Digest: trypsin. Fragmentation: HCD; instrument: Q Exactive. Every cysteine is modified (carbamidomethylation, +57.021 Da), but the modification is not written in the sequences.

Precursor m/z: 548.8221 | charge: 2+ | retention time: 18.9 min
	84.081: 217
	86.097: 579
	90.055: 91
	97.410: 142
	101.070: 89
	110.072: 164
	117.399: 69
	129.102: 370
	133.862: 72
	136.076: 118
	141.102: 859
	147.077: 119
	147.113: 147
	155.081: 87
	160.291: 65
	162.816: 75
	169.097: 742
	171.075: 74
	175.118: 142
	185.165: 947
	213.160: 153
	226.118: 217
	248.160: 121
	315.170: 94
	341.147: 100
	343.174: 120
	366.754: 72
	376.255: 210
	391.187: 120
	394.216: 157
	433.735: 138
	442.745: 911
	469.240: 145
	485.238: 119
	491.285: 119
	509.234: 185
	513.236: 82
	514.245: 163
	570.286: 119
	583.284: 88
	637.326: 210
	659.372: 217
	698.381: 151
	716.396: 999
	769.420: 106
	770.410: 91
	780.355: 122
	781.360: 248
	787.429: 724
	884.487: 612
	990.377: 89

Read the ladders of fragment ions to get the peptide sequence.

The precursor ion (m/z 548.8221, charge 2+) has a neutral mass of 1095.630 Da.

With water plus a proton (19.018) as the starting point, the y ladder from the C-terminus reads:
y1 147.113: +128.095 = K
y2 248.160: +101.047 = T
y3 376.255: +128.095 = K
y4 491.285: +115.030 = D
y6 659.372: +168.087 = a gap, perhaps A + P
y7 716.396: +57.024 = G
y8 787.429: +71.033 = A
y9 884.487: +97.058 = P
The whole peptide (MH+) lies 212.15 above the last y ion, matching a gap, perhaps L/I + V

These steps get as far as [gap 212.15]PAG[gap 168.087]DKTK, leaving the gaps open.

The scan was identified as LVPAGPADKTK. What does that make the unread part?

LV accounts for the 212.15 gap (calc. 212.152).
PA accounts for the 168.087 gap (calc. 168.090).
The peptide's calculated mass is 1095.629 Da.

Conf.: 99%
Assignments: 147.113 is y1 +K, 248.160 is y2 +T, 376.255 is y3 +K, 491.285 is y4 +D, 659.372 is y6 +PA, 716.396 is y7 +G, 787.429 is y8 +A, 394.216 is y8^2, 884.487 is y9 +P, 442.745 is y9^2, 213.160 is b2 +LV, 129.102 is y1-H2O, 698.381 is y7-H2O, 769.420 is y8-H2O, 770.410 is y8-NH3, 433.735 is y9-H2O^2, 185.165 is a2, 141.102 is int PA-CO, 155.081 is int GP, 169.097 is int PA, 226.118 is int PAG, 341.147 is int GPAD, 509.234 is int PAGPAD, 84.081 is immonium K-NH3, 86.097 is immonium L/I